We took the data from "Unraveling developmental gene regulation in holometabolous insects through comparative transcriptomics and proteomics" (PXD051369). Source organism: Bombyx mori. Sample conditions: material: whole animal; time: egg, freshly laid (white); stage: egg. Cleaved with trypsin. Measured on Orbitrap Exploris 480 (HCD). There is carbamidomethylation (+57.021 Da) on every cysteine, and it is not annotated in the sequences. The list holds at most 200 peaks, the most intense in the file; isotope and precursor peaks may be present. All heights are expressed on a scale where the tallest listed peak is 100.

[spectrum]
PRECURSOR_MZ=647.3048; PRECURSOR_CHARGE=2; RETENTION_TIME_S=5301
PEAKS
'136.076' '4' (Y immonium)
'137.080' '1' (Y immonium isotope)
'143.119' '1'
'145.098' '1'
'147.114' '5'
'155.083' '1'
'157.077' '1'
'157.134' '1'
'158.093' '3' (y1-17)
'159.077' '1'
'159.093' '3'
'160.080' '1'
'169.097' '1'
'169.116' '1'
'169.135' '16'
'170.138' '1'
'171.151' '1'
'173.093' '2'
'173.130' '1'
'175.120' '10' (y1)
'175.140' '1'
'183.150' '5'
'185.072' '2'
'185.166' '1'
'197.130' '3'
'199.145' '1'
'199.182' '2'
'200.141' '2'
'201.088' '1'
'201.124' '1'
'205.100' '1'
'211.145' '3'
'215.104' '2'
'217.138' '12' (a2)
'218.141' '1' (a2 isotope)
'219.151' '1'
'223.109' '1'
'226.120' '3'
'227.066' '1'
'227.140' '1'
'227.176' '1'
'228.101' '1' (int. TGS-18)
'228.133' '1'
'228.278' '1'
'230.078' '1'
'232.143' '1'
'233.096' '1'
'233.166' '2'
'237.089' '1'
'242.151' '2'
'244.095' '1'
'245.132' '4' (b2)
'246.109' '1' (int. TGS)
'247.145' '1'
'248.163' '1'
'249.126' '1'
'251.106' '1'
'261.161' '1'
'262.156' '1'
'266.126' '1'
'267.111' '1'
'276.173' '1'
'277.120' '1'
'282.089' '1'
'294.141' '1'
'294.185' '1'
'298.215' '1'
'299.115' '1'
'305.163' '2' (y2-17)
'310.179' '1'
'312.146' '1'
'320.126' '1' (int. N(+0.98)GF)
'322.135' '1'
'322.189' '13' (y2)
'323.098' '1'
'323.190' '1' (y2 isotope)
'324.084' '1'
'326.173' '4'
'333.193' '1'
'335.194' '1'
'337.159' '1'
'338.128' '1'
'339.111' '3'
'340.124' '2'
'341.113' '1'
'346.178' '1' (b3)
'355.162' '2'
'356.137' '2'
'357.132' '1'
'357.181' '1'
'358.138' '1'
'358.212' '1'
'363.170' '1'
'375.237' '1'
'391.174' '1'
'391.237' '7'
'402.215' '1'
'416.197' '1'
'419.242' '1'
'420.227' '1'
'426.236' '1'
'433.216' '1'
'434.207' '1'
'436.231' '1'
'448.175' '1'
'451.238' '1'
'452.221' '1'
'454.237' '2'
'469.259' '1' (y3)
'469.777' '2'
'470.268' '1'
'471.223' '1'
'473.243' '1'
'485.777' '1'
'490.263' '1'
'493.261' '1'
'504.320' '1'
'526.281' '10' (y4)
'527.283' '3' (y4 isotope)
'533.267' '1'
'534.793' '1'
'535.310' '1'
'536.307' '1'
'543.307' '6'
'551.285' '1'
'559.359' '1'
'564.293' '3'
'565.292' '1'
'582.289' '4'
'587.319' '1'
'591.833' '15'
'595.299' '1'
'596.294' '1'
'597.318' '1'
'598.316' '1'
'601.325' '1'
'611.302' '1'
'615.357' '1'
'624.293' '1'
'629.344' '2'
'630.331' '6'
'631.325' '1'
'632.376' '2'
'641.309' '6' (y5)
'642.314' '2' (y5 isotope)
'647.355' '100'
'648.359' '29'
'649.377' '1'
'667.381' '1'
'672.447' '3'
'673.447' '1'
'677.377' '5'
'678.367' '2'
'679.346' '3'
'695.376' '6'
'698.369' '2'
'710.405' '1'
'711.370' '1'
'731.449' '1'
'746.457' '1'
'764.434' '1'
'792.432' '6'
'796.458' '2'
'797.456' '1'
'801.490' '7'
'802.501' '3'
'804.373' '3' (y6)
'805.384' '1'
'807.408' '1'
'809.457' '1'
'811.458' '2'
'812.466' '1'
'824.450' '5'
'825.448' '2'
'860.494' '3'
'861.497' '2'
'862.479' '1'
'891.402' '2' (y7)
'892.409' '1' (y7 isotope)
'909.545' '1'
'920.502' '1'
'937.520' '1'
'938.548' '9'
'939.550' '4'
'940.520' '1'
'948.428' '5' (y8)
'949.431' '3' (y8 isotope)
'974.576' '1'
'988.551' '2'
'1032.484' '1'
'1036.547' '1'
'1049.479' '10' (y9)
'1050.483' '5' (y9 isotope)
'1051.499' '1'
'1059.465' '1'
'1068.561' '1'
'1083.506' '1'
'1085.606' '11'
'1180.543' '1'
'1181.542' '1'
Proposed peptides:
1) LMTGSYN(+0.98)GFFR	0.99
Mods: deamidation on N7
Molecular formula: C59H84N14O17S
Error: +7.0 ppm
Share of listed intensity explained: 20%
Bonds covered: 9 of 10
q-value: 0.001
Stretches of unproven order: L1-M2